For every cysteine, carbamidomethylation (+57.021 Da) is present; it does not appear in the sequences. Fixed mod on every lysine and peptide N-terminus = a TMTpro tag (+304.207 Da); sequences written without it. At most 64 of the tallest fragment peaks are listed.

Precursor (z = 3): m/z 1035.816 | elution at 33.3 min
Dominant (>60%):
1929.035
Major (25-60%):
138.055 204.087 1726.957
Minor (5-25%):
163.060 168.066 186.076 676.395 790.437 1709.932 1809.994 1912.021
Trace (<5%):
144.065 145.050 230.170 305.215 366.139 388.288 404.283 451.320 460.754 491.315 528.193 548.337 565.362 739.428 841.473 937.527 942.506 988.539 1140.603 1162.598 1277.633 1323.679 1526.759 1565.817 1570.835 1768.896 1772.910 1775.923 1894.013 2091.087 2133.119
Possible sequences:
* VSGQNPTSSN(+1378.48)K (fairly confident)
Elemental formula: C112[13C]14H211N19[15N]4O65
Theoretical neutral mass: 3104.4263 Da
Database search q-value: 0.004
Taxon: Rattus norvegicus
Peak labels: 451.320 (y(1)), 565.362 (y(2)), 739.428 (y(4)), 937.527 (y(6)), 1323.679 (y(10)), 404.283 (b(1)), 491.315 (b(2)), 548.337 (b(3)), 676.395 (b(4)), 790.437 (b(5)), 988.539 (b(7)), 1162.598 (b(9)), 460.754 (y(6)-17^2), 138.055 (ox HexNAc fragment), 144.065 (ox HexNAc fragment), 168.066 (ox HexNAc-2H2O), 186.076 (ox HexNAc-H2O), 204.087 (ox HexNAc), 366.139 (ox HexHexNAc), 528.193 (ox Hex2HexNAc), 1726.957 (Y0), 2133.119 (Y2), 305.215 (whole tag)

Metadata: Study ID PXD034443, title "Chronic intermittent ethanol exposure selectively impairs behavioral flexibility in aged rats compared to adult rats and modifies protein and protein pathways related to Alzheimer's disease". Source species: Rattus norvegicus. Conditions of this sample: material: hippocampus; time: young adult (8 weeks old at start); tmt mix: ethanol gavage and water gavage rats; fraction: 1. Proteins were proteolysed with trypsin. Which instrument? Q Exactive HF.